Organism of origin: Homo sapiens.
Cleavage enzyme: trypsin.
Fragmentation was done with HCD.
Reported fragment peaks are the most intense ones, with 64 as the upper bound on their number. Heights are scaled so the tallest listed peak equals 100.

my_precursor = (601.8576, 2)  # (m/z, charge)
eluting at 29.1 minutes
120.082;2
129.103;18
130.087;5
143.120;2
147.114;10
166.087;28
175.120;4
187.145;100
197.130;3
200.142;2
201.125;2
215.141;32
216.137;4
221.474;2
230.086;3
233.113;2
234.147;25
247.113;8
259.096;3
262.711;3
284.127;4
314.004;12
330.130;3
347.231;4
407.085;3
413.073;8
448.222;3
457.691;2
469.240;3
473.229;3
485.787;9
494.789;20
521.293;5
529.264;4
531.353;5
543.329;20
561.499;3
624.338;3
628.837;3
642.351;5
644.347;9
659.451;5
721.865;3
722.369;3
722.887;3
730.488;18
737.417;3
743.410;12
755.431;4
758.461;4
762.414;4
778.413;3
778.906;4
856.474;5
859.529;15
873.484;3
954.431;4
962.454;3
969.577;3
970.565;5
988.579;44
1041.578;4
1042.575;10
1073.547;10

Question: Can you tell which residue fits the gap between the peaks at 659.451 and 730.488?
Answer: The two peaks differ by 71.037; this matches alanine (A), residue mass 71.037.

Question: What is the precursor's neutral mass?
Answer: 1201.701 Da, found by subtracting 1.00728 from the m/z and multiplying the difference by 2.

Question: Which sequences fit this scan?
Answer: TIEEAKAIISK
Match probability: 99%
Other contenders: none in contention

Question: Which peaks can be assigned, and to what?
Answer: 147.114 -> y1, 234.147 -> y2, 347.231 -> y3, 531.353 -> y5, 659.451 -> y6, 730.488 -> y7, 859.529 -> y8, 988.579 -> y9, 494.789 -> y9++, 215.141 -> b2, 473.229 -> b4, 743.410 -> b7, 856.474 -> b8, 969.577 -> b9, 129.103 -> y1-H2O, 130.087 -> y1-NH3, 216.137 -> y2-H2O, 970.565 -> y9-H2O, 485.787 -> y9-H2O++, 197.130 -> b2-H2O, 187.145 -> a2, 200.142 -> AK internal, 201.125 -> IS internal, 259.096 -> EE internal, 330.130 -> EEA internal

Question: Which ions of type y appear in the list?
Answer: y1, y2, y3, y5, y6, y7, y8 and y9.